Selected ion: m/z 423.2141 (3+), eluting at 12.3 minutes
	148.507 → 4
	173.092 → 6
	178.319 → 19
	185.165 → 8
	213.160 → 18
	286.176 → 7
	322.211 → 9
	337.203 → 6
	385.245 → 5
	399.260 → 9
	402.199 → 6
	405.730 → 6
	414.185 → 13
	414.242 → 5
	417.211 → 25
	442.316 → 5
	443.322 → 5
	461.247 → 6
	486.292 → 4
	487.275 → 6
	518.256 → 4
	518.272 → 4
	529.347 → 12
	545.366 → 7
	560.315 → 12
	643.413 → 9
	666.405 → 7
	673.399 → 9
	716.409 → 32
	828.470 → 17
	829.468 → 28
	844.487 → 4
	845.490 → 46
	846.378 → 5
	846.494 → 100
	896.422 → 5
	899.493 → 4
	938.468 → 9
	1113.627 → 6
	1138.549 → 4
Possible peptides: {"QVQHDLAEAEK": 0.90}
Mods: none
Formula: C53H86N16O20
Calculated monoisotopic mass: 1266.6204 Da
Order taken from the database: Q1-Q3, H4-E8, A9-E10
Assignments: 417.211 prec-H2O+++, 896.422 z8, 938.468 c8, 1138.549 c10

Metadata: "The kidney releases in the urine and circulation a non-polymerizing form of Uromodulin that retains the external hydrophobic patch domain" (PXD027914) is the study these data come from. Conditions of this sample: organism: Homo sapiens; method: Orbitrap Fusion Lumos, trypsin digest, EThcD. Enzyme used for proteolysis: trypsin. Which fragmentation method? EThcD.